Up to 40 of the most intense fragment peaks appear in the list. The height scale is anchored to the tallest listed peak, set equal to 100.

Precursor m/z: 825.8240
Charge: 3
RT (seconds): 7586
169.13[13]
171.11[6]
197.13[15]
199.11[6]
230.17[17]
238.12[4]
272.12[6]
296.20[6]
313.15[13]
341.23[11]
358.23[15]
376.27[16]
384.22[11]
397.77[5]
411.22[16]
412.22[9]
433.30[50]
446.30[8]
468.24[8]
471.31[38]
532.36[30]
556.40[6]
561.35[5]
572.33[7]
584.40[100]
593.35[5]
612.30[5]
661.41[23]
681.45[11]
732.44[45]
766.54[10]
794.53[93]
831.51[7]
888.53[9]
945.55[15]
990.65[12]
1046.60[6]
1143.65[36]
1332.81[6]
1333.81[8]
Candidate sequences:
1) [+229.1629]-QLIPIPVVDGAPTGGVAEVGK[+229.1629] [almost certain]
Chemical formula: C107[13C]8H193N25[15N]2O32
Monoisotopic mass: 2474.4514 Da
Protein: Zinc finger protein swm (swm, Q9VIV2)
Position in protein: 502-522
Taxon: Drosophila melanogaster
Order not shown by the fragments: P6-V7, V8-A11
Matched peaks: 584.40 b3+, 794.53 b5+, 433.30 y2+, 732.44 y5+, 471.31 b2+, 1143.65 y10+, 532.36 y3+, 661.41 y4+, 230.17 intact tag, 376.27 y1+, 411.22 internal PVVD, 945.55 y8+, 358.23 b1+, 197.13 internal PV, 169.13 internal PV-CO, 313.15 internal PTGG, 990.65 b7+, 681.45 b4+, 766.54 a5+, 888.53 y7+, 412.22 internal PTGGV, 1333.81 b11+ isotope, 468.24 internal PVVDG, 572.33 y10++, 831.51 y6+, 556.40 a3+, 1332.81 b11+, 1046.60 y9+, 296.20 internal PVV, 171.11 internal VA, 199.11 internal PT, 272.12 internal VDG

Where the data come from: The sample originates from Drosophila melanogaster. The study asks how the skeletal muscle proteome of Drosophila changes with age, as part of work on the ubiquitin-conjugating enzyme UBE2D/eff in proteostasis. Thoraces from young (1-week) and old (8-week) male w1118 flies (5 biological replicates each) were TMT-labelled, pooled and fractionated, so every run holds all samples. Sample conditions: run type: fraction series; strain: w1118; material: thorax (skeletal muscle), male; mixed conditions: age 1 week and 8 weeks; fraction: 2. The proteins had been digested by trypsin. Acquired on Orbitrap Fusion with HCD.